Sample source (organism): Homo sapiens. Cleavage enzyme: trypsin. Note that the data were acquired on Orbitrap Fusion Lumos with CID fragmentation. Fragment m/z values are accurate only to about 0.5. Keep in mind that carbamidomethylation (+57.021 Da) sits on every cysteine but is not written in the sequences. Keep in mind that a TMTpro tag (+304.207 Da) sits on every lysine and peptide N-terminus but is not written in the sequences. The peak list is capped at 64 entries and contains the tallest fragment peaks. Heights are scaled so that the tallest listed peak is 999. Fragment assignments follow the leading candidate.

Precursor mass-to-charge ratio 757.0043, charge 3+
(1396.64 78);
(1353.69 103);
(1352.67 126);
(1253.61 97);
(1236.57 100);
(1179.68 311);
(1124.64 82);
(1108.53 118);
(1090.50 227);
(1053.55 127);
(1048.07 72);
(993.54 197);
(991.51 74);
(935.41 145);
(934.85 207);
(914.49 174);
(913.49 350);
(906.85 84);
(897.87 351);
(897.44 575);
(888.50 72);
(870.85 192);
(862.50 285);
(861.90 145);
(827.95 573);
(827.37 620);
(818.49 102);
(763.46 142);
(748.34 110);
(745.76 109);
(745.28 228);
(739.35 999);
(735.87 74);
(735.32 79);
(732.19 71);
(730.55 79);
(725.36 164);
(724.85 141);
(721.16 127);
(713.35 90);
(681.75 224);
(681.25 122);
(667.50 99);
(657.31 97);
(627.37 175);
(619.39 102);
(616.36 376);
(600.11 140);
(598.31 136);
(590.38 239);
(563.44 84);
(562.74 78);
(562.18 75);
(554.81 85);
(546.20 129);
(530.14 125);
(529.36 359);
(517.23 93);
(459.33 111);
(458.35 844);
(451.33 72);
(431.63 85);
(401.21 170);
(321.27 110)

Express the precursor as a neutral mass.
Mass (neutral) 2267.991 Da, computed as (m/z − 1.00728) × 3.

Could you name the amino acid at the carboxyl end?
R (arginine).

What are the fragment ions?
401.21: y(3)
458.35: y(4)
529.36: y(5)
616.36: y(6)
517.23: y(9) 2+
1090.50: y(10)
763.46: b(4)
862.50: b(5)
993.54: b(6)
1108.53: b(7)
1179.68: b(8)
1236.57: b(9)
1396.64: b(10)
827.37: b(12) 2+
870.85: b(13) 2+
934.85: b(15) 2+
1048.07: b(17) 2+
598.31: y(6)-H2O
861.90: b(13)-H2O 2+
897.44: b(14)-H2O 2+
818.49: y(15) 2+ or b(12)-H2O 2+
459.33: y(4) 13C

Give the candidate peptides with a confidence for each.
EAEEVMDAGCQESAGPER (high)